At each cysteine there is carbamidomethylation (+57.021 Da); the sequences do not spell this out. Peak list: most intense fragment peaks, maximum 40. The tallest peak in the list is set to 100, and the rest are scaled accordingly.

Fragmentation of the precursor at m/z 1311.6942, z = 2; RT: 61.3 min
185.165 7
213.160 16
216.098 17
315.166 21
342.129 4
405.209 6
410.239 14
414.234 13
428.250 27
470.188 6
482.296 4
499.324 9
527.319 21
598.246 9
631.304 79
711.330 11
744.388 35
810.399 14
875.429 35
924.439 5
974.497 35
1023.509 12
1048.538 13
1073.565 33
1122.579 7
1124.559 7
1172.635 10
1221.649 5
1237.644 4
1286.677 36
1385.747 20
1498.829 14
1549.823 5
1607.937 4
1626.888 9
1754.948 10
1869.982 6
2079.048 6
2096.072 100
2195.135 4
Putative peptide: IVSQVPEDQQLVNVVVMLPETER [almost certain, 99%]
Precursor mass error: +0.2 ppm | Cleavages seen: 16 of 22 | Organism: Synechocystis sp. | Observed mass: 2621.374 Da | Order taken from the database: I1-V2, S3-Q4, P6-E7, P19-E20, T21-R23
Annotated peaks: [(2096.072, "y_18"), (631.304, "y_5"), (1286.677, "y_11"), (875.429, "y_7"), (744.388, "y_6"), (974.497, "y_8"), (1073.565, "y_9"), (428.250, "b_4"), (527.319, "b_5"), (315.166, "internal-VSQ"), (1385.747, "y_12"), (216.098, "internal-SQ"), (213.160, "b_2"), (1498.829, "y_13"), (410.239, "b_4-H2O"), (414.234, "internal-VSQV"), (1048.538, "y_18++"), (711.330, "internal-PEDQQL"), (1172.635, "y_10"), (1754.948, "y_15"), (499.324, "a_5"), (598.246, "internal-PEDQQ"), (1626.888, "y_14"), (185.165, "a_2"), (1124.559, "b_10"), (405.209, "y_3"), (1869.982, "y_16"), (2079.048, "y_18-NH3"), (470.188, "internal-PEDQ"), (1549.823, "b_14"), (342.129, "internal-PED"), (1237.644, "b_11"), (2195.135, "y_19")]

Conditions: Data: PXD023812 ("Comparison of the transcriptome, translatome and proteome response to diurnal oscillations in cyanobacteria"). Sample organism: Synechocystis sp. PCC 6803 substr. GT-I. Proteins were digested with trypsin. MS2 spectra: HCD, acquired on Q Exactive HF.